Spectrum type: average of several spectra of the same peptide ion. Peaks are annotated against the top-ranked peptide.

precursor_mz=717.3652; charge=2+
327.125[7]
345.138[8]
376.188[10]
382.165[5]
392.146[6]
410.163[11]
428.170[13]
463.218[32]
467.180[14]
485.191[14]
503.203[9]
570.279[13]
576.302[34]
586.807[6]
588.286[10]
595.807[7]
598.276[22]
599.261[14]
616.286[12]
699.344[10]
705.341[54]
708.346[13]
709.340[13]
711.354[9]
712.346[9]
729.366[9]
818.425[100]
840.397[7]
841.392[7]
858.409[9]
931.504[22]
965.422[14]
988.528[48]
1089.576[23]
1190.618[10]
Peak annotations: 818.43: y8, 705.34: y7, 988.53: y10, 576.30: y6, 463.22: y5, 1089.58: y11, 598.28: b6-H2O, 931.50: y9, 485.19: b5-H2O, 599.26: b6-NH3, 428.17: b4-H2O, 708.35: precursor-H2O^2, 616.29: b6, 1190.62: y12, 588.29: a6, 376.19: y4, 711.35: b7-H2O, 712.35: b7-NH3, 503.20: b5, 858.41: b8, 729.37: b7, 345.14: b3, 327.13: b3-H2O, 840.40: b8-H2O, 586.81: y12-H2O^2
First choice: ENTTGILEISGSGR
Reliability: 99%
Mods: none; Chemical formula: C58H100N18O24; Monoisotopic mass: 1432.7158 Da; Share of listed intensity explained: 84%

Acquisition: The sample comes from Zea mays. Dissociation method: CID.